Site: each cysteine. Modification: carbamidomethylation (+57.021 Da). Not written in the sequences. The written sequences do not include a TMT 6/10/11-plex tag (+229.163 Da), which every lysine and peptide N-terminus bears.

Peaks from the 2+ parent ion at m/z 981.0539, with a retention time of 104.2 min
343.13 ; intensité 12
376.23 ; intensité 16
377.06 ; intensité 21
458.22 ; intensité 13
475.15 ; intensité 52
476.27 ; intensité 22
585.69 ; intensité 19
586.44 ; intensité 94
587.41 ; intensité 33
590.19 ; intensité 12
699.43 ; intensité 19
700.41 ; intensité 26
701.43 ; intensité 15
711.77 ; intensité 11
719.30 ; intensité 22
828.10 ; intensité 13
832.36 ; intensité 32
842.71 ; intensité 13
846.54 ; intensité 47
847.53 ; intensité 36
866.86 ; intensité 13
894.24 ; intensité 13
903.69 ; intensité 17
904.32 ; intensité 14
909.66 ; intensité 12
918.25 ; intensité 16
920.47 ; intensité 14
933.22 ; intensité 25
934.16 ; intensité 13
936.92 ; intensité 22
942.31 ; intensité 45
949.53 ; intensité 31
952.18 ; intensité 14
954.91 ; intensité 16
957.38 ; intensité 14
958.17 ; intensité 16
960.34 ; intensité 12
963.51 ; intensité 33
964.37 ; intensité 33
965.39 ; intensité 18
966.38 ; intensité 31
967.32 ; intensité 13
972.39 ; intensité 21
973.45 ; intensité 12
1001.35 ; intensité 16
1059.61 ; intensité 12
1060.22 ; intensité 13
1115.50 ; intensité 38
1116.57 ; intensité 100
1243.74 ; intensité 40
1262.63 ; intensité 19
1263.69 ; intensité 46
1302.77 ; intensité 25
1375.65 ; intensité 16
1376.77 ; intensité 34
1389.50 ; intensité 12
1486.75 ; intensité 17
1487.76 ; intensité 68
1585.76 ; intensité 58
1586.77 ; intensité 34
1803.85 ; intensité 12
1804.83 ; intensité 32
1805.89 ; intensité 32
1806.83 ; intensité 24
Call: LQDIFGPLEEDVK
Match probability: 0.99
PTMs: only the fixed ones; Elemental formula: C84[13C]8H147N17[15N]2O27; Cleavages seen: 9 of 12; Source protein: Guanylate-binding protein 2 (GBP2, P32456); Measured neutral mass: 1960.093 Da; Order not shown by the fragments: Q2-D3, P7-E9
What each peak is:
376.23	y1
475.15	y2
590.19	y3
719.30	y4
1115.50	y8
1262.63	y9
1375.65	y10
343.13	b1
586.44	b3
699.43	b4
846.54	b5
903.69	b6
1486.75	b11
1585.76	b12
458.22	y2-NH3
476.27	y2 M+1
587.41	b3 M+1
1586.77	b12 M+1

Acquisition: Sampled organism(s): Homo sapiens. Sample details: material: bronchoalveolar lavage fluid supernatant; mixed groups: active TB pretreatment and end of treatment in one TMT set; extract: albumin and IgG depleted, C18 StageTip fractionated peptides; fraction: fraction 5. Enzyme: trypsin. Instrument: Orbitrap Fusion Lumos (fragmentation by CID). Fragments were measured at unit resolution, so match them within 0.5 m/z.